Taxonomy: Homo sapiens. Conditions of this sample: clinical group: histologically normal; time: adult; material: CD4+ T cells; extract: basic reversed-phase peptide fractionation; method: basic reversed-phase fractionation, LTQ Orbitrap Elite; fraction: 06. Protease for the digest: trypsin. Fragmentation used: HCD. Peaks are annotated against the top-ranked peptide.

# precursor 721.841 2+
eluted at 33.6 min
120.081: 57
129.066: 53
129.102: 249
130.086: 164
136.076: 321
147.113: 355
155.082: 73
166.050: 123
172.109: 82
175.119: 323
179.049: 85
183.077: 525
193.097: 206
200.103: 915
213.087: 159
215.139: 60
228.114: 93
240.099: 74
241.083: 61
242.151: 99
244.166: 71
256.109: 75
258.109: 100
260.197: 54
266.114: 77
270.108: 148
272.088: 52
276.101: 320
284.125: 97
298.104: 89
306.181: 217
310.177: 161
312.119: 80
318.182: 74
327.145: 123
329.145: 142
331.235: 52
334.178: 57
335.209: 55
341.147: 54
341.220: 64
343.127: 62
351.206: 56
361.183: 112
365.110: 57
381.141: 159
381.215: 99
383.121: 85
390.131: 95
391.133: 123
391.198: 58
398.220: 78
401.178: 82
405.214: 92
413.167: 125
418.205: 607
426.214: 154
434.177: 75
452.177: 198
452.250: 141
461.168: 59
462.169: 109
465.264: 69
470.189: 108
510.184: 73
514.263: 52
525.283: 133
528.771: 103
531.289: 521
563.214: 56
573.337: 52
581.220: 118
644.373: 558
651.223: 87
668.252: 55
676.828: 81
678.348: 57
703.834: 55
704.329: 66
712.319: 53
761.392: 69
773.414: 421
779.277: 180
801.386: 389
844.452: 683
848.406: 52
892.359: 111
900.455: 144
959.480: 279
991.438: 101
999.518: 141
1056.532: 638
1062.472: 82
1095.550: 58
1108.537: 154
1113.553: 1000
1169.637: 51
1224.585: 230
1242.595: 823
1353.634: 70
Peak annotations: 175.119 (y1), 361.183 (y3), 418.205 (y4), 531.289 (y5), 644.373 (y6), 773.414 (y7), 844.452 (y8), 959.480 (y9), 1056.532 (y10), 528.771 (y10++), 1113.553 (y11), 1242.595 (y12), 200.103 (b2), 329.145 (b3), 401.178 (y4-NH3), 514.263 (y5-NH3), 1095.550 (y11-H2O), 1224.585 (y12-H2O), 1353.634 (y13-NH3), 676.828 (y13-H2O++), 183.077 (b2-NH3), 312.119 (b3-NH3), 581.220 (b6-NH3), 172.109 (a2), 155.082 (int. GP), 213.087 (int. PD), 240.099 (int. QE-H2O), 258.109 (int. QE), 266.114 (int. EGP-H2O), 270.108 (int. GPD), 284.125 (int. EGP), 341.147 (int. GPDA), 341.220 (int. IIGG), 413.167 (int. PDAE)
Peptide candidates:
  AQEGPDAEIIGGER at M+1 | highly likely
Intensity explained: 56%
Stretches of unproven order: A1-Q2, G12-E13